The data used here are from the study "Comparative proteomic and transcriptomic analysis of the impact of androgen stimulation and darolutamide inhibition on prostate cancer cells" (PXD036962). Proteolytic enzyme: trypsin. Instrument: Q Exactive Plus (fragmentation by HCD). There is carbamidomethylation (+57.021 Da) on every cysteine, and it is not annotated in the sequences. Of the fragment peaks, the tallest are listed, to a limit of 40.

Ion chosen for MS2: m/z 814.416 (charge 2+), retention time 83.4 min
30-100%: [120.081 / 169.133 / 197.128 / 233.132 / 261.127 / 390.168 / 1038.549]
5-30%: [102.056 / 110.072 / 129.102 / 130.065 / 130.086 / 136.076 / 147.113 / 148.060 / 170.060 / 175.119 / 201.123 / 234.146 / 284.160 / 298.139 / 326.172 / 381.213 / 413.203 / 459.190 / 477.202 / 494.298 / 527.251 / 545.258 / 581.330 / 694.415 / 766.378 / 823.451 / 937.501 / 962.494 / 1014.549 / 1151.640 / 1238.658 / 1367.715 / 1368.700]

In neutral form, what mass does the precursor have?
1626.817 Da; that is (m/z − 1.00728) times 2.

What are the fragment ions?
147.113 y1 +K | 234.146 y2 +S | 381.213 y3 +F | 494.298 y4 +L | 581.330 y5 +S | 694.415 y6 +L | 823.451 y7 +E | 937.501 y8 +N | 1038.549 y9 +T | 1151.640 y10 +I | 1238.658 y11 +S | 1367.715 y12 +E | 261.127 b2 +M(ox)L | 390.168 b3 +E | 477.202 b4 +S | 129.102 y1-H2O | 130.086 y1-NH3 | 197.128 b2-CH4SO | 326.172 b3-CH4SO | 413.203 b4-CH4SO | 459.190 b4-H2O | 233.132 a2 | 201.123 int SI | 102.056 imm E | 120.081 imm F

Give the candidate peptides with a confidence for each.
* M(ox)LESITNELSLFSK, 99%

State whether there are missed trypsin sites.
Missed cleavages: none.

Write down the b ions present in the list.
b2, b3 and b4.

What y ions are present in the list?
y1, y2, y3, y4, y5, y6, y7, y8, y9, y10, y11 and y12.